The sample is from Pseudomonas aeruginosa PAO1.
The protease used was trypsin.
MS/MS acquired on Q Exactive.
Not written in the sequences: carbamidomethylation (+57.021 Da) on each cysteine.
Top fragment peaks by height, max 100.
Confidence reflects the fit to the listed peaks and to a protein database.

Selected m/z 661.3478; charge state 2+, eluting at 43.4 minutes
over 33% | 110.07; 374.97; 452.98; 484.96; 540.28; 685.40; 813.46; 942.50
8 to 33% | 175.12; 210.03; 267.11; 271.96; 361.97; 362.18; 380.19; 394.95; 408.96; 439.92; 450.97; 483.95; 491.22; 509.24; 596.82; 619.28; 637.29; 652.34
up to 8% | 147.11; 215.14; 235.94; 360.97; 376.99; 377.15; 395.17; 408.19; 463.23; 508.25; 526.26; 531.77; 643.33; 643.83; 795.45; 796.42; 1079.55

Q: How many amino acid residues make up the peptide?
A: The peptide is 11 residues long.

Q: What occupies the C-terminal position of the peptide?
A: Arginine, R.

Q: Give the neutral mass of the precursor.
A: Neutral mass = 2 × (m/z − 1.00728) = 1320.681 Da.

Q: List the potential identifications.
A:
  EIHEQPSVVQR 99%

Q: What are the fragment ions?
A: 175.12 is y1 | 685.40 is y6 | 813.46 is y7 | 942.50 is y8 | 1079.55 is y9 | 540.28 is y9 2+ | 596.82 is y10 2+ | 380.19 is b3 | 509.24 is b4 | 637.29 is b5 | 795.45 is y7-H2O | 796.42 is y7-NH3 | 463.23 is y8-NH3 2+ | 531.77 is y9-NH3 2+ | 362.18 is b3-H2O | 491.22 is b4-H2O | 619.28 is b5-H2O | 215.14 is a2 | 652.34 is precursor-H2O 2+ | 267.11 is internal HE | 377.15 is internal HEQ-H2O | 395.17 is internal HEQ | 110.07 is imm(H)

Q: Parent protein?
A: Glutamine--fructose-6-phosphate aminotransferase [isomerizing] (glmS, Q9HT25), residues 257 to 267.

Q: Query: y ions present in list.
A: y1, y6, y7, y8, y9 and y10.